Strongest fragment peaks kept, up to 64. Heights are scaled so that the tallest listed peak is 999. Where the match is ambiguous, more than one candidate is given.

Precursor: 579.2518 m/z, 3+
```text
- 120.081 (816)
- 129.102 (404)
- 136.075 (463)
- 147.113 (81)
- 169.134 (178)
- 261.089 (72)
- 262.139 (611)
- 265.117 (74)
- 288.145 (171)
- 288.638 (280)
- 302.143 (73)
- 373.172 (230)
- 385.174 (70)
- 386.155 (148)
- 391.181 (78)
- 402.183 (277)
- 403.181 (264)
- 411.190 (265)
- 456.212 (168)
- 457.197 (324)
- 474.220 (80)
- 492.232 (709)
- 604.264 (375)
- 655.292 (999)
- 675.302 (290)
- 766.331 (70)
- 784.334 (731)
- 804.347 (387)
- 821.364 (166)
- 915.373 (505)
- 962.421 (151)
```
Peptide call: QHHAFAEMEYTEDK
P(correct): 0.99
Mods: none
Precursor error: +1.6 ppm
Explained intensity: 92%
Bonds covered: 10 of 13
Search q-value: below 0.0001
Protein's organism: Pseudomonas putida
Measured neutral mass: 1734.734 Da
Annotated peaks: 147.113 is y1, 262.139 is y2, 391.181 is y3, 492.232 is y4, 655.292 is y5, 784.334 is y6, 915.373 is y7, 804.347 is y13++, 403.181 is b3, 474.220 is b4, 821.364 is b7, 411.190 is b7++, 129.102 is y1-H2O, 373.172 is y3-H2O, 766.331 is y6-H2O, 385.174 is b3-H2O, 386.155 is b3-NH3, 456.212 is b4-H2O, 457.197 is b4-NH3, 604.264 is b5-NH3, 302.143 is b5-H2O++, 675.302 is b6-NH3, 402.183 is b7-H2O++, 261.089 is int(EM), 265.117 is int(YT), 120.081 is immonium F, 136.075 is immonium Y

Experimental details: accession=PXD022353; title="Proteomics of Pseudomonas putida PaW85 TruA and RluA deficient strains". Organism(s): Pseudomonas putida KT2440. Conditions of this sample: strain: PaW85 (KT2440 isogenic); material: whole cells; genotype: wild type; medium: M9 glucose + casamino acids; time: mid-log phase. Digestion: trypsin. The instrument was LTQ Orbitrap XL.